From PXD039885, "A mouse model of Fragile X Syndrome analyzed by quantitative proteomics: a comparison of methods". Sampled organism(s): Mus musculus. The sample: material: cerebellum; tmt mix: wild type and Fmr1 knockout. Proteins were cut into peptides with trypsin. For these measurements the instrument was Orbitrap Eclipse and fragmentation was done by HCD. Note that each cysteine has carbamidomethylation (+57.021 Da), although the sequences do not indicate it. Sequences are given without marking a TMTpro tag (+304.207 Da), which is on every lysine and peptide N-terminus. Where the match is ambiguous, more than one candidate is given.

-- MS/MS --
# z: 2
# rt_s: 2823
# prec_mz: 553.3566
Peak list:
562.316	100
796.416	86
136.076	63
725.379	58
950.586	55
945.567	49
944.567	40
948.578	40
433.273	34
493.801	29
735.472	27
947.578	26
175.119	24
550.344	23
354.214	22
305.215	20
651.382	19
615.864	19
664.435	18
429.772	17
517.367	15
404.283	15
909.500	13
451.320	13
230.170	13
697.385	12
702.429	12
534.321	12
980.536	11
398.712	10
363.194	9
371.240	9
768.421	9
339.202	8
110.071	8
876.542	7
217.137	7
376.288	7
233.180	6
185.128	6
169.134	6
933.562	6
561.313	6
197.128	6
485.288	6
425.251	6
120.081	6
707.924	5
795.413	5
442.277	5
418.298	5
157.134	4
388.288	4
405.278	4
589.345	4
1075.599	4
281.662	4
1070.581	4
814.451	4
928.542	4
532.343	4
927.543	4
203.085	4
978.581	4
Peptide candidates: {"VLFAPVR": "99%"}
Formula: C47[13C]7H89N11[15N]2O11
Calculated mass: 1104.6980 Da
Error: +0.6 ppm
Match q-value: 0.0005
Protein: Major vault protein (Mvp, Q9EQK5)
Annotated peaks:
  175.119 y1 +R
  371.240 y3 +PV
  442.277 y4 +A
  589.345 y5 +F
  702.429 y6 +L
  404.283 b1 +V
  517.367 b2 +L
  664.435 b3 +F
  735.472 b4 +A
  354.214 y3-NH3
  425.251 y4-NH3
  376.288 a1
  120.081 imm. F
  305.215 intact tag